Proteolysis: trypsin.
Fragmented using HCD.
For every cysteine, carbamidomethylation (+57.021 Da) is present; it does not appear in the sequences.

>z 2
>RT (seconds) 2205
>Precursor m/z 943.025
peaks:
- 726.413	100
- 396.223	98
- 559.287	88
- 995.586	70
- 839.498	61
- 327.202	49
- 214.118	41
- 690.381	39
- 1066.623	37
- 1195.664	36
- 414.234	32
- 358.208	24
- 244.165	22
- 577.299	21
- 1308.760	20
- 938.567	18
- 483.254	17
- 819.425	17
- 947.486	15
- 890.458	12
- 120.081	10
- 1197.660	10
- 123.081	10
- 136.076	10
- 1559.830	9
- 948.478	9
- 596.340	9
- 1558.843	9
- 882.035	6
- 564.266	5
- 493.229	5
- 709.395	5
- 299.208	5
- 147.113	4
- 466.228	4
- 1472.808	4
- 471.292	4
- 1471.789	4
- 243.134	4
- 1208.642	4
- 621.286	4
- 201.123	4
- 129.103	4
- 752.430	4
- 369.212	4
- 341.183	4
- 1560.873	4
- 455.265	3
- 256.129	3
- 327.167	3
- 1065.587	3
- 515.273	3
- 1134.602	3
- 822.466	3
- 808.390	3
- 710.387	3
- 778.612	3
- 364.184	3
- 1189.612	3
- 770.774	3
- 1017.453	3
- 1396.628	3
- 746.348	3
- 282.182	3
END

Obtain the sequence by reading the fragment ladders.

Converting the precursor at m/z 943.025 (2+) to neutral mass gives 1884.035 Da.

y series read C-terminus first; origin at water plus a proton (19.018):
y1 147.113: +128.095 = K
y2 244.165: +97.052 = P
y3 358.208: +114.043 = N
y4 471.292: +113.084 = L/I
y(n) 726.413: +255.121 = residues left unassigned
y(n) 839.498: +113.085 = L/I
y(n) 938.567: +99.069 = V
y(n) 995.586: +57.019 = G
y(n) 1066.623: +71.037 = A
y(n) 1195.664: +129.041 = E
y(n) 1308.760: +113.096 = L/I
y(n) 1558.843: +250.083 = a gap (could be S + Y, in either order)
From the final y ion to the full peptide (MH+): 326.20 = residues left unassigned

Beginning at a proton (1.007), read the b ions from the N-terminus:
b2 214.118: +213.111 = a gap (could be G + R, or N + V, in either order)
b3 327.202: +113.084 = L/I
b4 414.234: +87.032 = S
b5 577.299: +163.065 = Y
b6 690.381: +113.082 = L/I
b7 819.425: +129.044 = E
b8 890.458: +71.033 = A
b9 947.486: +57.028 = G

Combined: [213.111]LSYLEAGVL[255.121]LNPK. These steps give only the mass of each gap. I and L are not distinguished.

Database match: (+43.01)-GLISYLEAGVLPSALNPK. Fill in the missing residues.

(+43.01)-GL accounts for the 213.111 gap (calc. 213.111).
PSA accounts for the 255.121 gap (calc. 255.122).
Its calculated mass is 1884.036 Da, and the precursor gives 1884.035.

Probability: 0.99
Peak assignments: 726.413 y7 | 396.223 b4-H2O | 559.287 b5-H2O | 995.586 y10 | 839.498 y8 | 327.202 b3 | 214.118 b2 | 690.381 b6 | 1066.623 y11 | 1195.664 y12 | 414.234 b4 | 358.208 y3 | 244.165 y2 | 577.299 b5 | 1308.760 y13 | 938.567 y9 | 483.254 PSALN internal | 819.425 b7 | 947.486 b9 | 890.458 b8 | 136.076 imm Y | 1558.843 y15 | 493.229 SYLE internal | 299.208 a3 | 147.113 y1 | 471.292 y4 | 243.134 LE internal | 201.123 IS internal | 129.103 y1-H2O | 369.212 LPSA internal | 341.183 y3-NH3 | 256.129 PSA internal | 822.466 y8-NH3 | 364.184 ISY internal